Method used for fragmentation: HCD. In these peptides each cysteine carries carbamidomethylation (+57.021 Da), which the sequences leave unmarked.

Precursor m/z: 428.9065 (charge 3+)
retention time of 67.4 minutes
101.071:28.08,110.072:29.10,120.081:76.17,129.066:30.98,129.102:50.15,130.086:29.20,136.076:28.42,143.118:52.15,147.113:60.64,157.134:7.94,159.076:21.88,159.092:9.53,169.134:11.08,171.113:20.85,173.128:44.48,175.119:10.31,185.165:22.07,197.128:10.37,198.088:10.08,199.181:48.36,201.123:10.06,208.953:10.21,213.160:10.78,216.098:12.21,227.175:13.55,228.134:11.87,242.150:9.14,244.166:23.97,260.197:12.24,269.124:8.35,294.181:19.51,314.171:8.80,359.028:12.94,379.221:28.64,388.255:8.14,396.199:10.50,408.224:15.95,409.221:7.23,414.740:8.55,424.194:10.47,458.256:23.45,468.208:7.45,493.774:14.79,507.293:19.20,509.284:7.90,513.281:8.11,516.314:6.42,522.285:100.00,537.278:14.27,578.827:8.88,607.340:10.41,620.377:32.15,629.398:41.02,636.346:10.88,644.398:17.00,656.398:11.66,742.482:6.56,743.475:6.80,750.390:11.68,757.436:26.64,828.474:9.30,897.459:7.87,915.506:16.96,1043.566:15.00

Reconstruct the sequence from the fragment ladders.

With m/z 428.9065 and charge 3+, the precursor has a neutral mass of 1283.698 Da.

y series from the C-terminal end, starting value H2O + H+ (19.018):
y1 147.113: +128.095 = K
y2 294.181: +147.068 = F
y3 408.224: +114.043 = N
y4 507.293: +99.069 = V
y5 620.377: +113.084 = L/I
y6 757.436: +137.059 = H
y7 828.474: +71.038 = A
y8 915.506: +87.032 = S
y? 1043.566: +128.060 = a gap, perhaps Q, or A + G
Interval from the last y ion to the full peptide (MH+): 241.14 = a gap, perhaps L/I + Q

b ladder as read from the N-terminus, with a proton (1.007) as the base:
b? 129.066: +128.059 = a gap, perhaps Q, or A + G
b? 242.150: +113.084 = L/I

What the steps support is (128.059 Da)L(128.060 Da)SAHLVNFK; they leave the rest open. L = Leu or Ile.

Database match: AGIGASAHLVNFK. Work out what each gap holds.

128.059: AG, 128.059 by calculation
128.060: GA, 128.059 by calculation
Calculated mass 1283.699 Da; observed 1283.698 Da.

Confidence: firm
Peak annotations: 101.071 -> a2; 110.072 -> Imm-H; 120.081 -> Imm-F; 129.066 -> b2; 129.102 -> y1-H2O; 130.086 -> y1-NH3; 143.118 -> int. GI-CO; 147.113 -> y1; 159.076 -> int. AS; 171.113 -> int. GI; 185.165 -> int. LV-CO; 198.088 -> int. GAS-H2O; 213.160 -> int. LV; 216.098 -> int. GAS; 228.134 -> int. GIG; 242.150 -> b3; 294.181 -> y2; 379.221 -> y6(2+); 408.224 -> y3; 409.221 -> int. SAHL; 414.740 -> y7(2+); 458.256 -> y8(2+); 493.774 -> y9(2+); 507.293 -> y4; 513.281 -> y10-H2O(2+); 522.285 -> y10(2+); 578.827 -> y11(2+); 607.340 -> y12(2+); 620.377 -> y5; 757.436 -> y6; 828.474 -> y7; 915.506 -> y8; 1043.566 -> y10